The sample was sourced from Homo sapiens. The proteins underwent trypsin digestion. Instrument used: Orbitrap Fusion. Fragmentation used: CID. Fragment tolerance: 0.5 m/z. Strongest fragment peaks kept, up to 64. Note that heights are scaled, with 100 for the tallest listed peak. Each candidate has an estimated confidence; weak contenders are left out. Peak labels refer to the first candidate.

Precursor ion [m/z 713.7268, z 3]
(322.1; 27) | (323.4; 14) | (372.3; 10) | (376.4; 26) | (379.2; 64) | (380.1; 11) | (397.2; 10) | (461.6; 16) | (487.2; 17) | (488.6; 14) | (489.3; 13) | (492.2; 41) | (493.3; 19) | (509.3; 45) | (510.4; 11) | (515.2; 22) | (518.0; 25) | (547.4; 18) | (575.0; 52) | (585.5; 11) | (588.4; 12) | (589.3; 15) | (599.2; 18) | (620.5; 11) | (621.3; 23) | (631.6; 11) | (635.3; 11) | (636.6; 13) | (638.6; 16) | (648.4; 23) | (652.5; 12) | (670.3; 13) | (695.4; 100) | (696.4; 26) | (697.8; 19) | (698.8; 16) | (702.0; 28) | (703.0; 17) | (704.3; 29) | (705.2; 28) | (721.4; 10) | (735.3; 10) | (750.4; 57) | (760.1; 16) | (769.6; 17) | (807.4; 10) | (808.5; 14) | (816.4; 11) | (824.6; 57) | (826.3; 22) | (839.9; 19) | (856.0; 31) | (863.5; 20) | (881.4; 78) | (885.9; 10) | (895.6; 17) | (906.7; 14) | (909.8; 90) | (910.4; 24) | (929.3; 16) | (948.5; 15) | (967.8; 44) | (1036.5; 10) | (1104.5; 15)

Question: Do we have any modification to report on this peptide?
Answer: Yes. To report: a TMT 6/10/11-plex tag on the N-terminus.

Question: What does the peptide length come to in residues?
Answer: Peptide length = 17 residues.

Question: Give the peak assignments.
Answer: y2 = 322.1; y3 = 379.2; y3 13C = 380.1; y4 = 492.2; b8-H2O 2+ = 509.3; b9 2+ = 575.0; y5 = 621.3; b11 2+ = 695.4; b5 = 721.4; y6 = 750.4; b12 2+ = 760.1; a6 = 807.4; b13 2+ = 824.6; y14 2+ = 839.9; y7 = 863.5; b14 2+ = 881.4; b15 2+ = 909.8; y9 = 1104.5

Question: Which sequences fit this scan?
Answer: (tmt)-SGSFINSLLQLEELGFR
Estimated confidence: 0.99

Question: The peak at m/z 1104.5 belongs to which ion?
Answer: m/z 1104.5 is assigned as y9, that is, the last 9 residues (LQLEELGFR), charge 1+.

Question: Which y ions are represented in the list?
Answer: y2, y3, y4, y5, y6, y7, y9 and y14.

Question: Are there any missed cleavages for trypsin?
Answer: Zero missed sites.

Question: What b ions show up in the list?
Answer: b5, b9, b11, b12, b13, b14 and b15.